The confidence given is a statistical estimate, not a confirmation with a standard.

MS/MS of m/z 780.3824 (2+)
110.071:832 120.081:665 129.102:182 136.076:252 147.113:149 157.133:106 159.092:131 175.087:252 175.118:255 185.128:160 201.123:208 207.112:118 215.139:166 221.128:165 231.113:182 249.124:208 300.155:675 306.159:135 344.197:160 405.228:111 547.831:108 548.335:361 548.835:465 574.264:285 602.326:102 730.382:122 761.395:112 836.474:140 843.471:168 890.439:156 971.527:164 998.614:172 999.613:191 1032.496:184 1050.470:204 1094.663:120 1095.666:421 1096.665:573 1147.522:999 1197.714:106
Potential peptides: {"LADLPC[Carbamidomethyl]ELQDMVR": "secure"}
Monoisotopic mass: 1558.7483 Da
Precursor mass error: +1.2 ppm
Explained intensity: 30%
Backbone bonds with an ion: 8 of 12
Protein match: Tight junction-associated protein 1 (Tjap1, Q9DCD5)
Location: 191-203
Peak annotations:
110.071 832 n/a
120.081 665 n/a
129.102 182 n/a
136.076 252 n/a
147.113 149 n/a
157.133 106 a2
159.092 131 n/a
175.087 252 n/a
175.118 255 y1
185.128 160 b2
201.123 208 n/a
207.112 118 n/a
215.139 166 n/a
221.128 165 n/a
231.113 182 n/a
249.124 208 n/a
300.155 675 b3
306.159 135 n/a
344.197 160 n/a
405.228 111 y3
547.831 108 n/a
548.335 361 n/a
548.835 465 n/a
574.264 285 y9^2
602.326 102 n/a
730.382 122 n/a
761.395 112 y6
836.474 140 n/a
843.471 168 n/a
890.439 156 y7
971.527 164 n/a
998.614 172 n/a
999.613 191 n/a
1032.496 184 n/a
1050.470 204 y8
1094.663 120 n/a
1095.666 421 n/a
1096.665 573 n/a
1147.522 999 y9
1197.714 106 n/a

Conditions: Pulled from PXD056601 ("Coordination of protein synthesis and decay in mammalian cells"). Sample from Mus musculus. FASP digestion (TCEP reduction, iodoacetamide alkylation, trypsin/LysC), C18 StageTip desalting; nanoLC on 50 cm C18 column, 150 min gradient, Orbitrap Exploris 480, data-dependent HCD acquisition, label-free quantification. The proteins underwent trypsin digestion. Instrument: Orbitrap Exploris 480 (fragmentation by HCD).